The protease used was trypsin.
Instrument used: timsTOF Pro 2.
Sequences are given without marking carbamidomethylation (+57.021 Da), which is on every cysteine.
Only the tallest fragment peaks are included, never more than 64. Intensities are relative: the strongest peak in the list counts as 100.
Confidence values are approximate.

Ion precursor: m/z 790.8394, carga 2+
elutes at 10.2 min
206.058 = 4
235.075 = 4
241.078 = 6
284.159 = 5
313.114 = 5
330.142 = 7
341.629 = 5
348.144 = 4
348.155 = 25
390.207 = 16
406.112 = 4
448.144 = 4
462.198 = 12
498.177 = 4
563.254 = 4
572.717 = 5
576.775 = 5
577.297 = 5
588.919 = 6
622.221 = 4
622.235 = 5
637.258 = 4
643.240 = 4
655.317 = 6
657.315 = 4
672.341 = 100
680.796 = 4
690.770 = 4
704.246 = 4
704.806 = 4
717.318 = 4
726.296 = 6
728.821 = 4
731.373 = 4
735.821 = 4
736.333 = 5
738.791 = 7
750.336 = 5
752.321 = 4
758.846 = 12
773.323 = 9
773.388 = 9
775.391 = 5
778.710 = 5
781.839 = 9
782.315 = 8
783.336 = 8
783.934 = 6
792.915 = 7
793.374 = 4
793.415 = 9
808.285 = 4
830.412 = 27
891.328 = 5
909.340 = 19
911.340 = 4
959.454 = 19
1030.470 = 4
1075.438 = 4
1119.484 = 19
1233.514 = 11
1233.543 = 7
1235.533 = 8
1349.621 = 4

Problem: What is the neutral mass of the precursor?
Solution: The calculation (m/z − 1.00728) × 2 returns 1579.664 Da.

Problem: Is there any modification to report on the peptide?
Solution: Yes, it carries oxidation on M1.

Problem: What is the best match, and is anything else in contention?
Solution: M[Oxidation]SINCEGTPGQQSR
Estimated probability: 0.99

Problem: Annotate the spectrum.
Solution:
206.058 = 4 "?"
235.075 = 4 "b2"
241.078 = 6 "?"
284.159 = 5 "b3-CH4SO"
313.114 = 5 "?"
330.142 = 7 "b3-H2O"
341.629 = 5 "?"
348.144 = 4 "?"
348.155 = 25 "b3"
390.207 = 16 "y3"
406.112 = 4 "?"
448.144 = 4 "?"
462.198 = 12 "b4"
498.177 = 4 "?"
563.254 = 4 "?"
572.717 = 5 "?"
576.775 = 5 "?"
577.297 = 5 "?"
588.919 = 6 "?"
622.221 = 4 "?"
622.235 = 5 "b5"
637.258 = 4 "?"
643.240 = 4 "?"
655.317 = 6 "y6-NH3"
657.315 = 4 "?"
672.341 = 100 "y6"
680.796 = 4 "?"
690.770 = 4 "?"
704.246 = 4 "?"
704.806 = 4 "?"
717.318 = 4 "y13^2"
726.296 = 6 "?"
728.821 = 4 "?"
731.373 = 4 "?"
735.821 = 4 "?"
736.333 = 5 "?"
738.791 = 7 "?"
750.336 = 5 "?"
752.321 = 4 "?"
758.846 = 12 "prec-CH4SO^2"
773.323 = 9 "?"
773.388 = 9 "y7"
775.391 = 5 "?"
778.710 = 5 "?"
781.839 = 9 "prec-H2O^2"
782.315 = 8 "prec-NH3^2"
783.336 = 8 "?"
783.934 = 6 "?"
792.915 = 7 "?"
793.374 = 4 "?"
793.415 = 9 "?"
808.285 = 4 "b7"
830.412 = 27 "y8"
891.328 = 5 "b8-H2O"
909.340 = 19 "b8"
911.340 = 4 "?"
959.454 = 19 "y9"
1030.470 = 4 "?"
1075.438 = 4 "?"
1119.484 = 19 "y10"
1233.514 = 11 "y11"
1233.543 = 7 "?"
1235.533 = 8 "?"
1349.621 = 4 "?"

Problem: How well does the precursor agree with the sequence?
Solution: The computed m/z is 790.8432; the error is therefore -4.8 ppm.

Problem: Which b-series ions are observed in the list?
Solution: b2, b3, b4, b5, b7 and b8.

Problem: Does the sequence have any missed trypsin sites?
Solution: It has none.

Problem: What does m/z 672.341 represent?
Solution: Ion y6 is the peak at m/z 672.341: the last 6 residues (PGQQSR), charge 1+.